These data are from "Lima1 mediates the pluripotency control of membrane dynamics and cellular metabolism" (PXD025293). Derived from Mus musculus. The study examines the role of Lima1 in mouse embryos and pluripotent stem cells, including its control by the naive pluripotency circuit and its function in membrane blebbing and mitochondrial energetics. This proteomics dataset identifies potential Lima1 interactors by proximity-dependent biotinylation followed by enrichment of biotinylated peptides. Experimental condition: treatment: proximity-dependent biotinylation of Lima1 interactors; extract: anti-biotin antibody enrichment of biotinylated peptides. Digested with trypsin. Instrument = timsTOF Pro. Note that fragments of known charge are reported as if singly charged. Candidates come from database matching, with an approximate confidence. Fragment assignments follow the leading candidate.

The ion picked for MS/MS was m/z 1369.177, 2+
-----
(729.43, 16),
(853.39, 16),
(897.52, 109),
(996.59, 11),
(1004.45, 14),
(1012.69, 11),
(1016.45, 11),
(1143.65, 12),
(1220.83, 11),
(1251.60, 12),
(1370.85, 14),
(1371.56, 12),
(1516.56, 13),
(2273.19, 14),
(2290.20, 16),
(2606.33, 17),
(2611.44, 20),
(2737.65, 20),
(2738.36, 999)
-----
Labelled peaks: 729.43 (y6+); 897.52 (y8+ +PA); 996.59 (y9+ +V); 1143.65 (y10+ +F); 1004.45 (b10+)
Call: VSSASTDLQDYTYYFVPAPWLSVK - 60%